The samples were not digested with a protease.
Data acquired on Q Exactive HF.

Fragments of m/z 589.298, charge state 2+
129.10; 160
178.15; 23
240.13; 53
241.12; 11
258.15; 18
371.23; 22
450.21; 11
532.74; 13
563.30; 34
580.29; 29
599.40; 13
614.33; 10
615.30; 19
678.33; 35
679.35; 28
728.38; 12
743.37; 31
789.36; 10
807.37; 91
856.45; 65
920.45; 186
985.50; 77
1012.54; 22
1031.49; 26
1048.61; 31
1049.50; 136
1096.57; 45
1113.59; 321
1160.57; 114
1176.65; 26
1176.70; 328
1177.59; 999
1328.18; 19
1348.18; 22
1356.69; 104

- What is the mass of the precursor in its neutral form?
  In daltons, 1176.581, from (m/z − 1.00728) × 2.

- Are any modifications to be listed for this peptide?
  Yes. Modification list: oxidation on M9.

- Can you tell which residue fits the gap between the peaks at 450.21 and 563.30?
  A gap of 113.09 fits leucine or isoleucine (L/I), residue mass 113.08.

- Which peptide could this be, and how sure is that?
  KEIEDLQRM(+15.99)
Chance of being right: 0.99
Runners-up: none close

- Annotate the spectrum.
  240.13 (b2-H2O), 241.12 (b2-NH3), 258.15 (b2), 371.23 (b3), 450.21 (y3), 563.30 (y4), 580.29 (p-H2O(2+)), 614.33 (y5-CH4SO), 615.30 (b5), 678.33 (y5), 728.38 (b6), 743.37 (y6-CH4SO), 789.36 (y6-H2O), 807.37 (y6), 856.45 (y7-CH4SO), 920.45 (y7), 985.50 (y8-CH4SO), 1012.54 (b8), 1031.49 (y8-H2O), 1049.50 (y8), 1177.59 (p)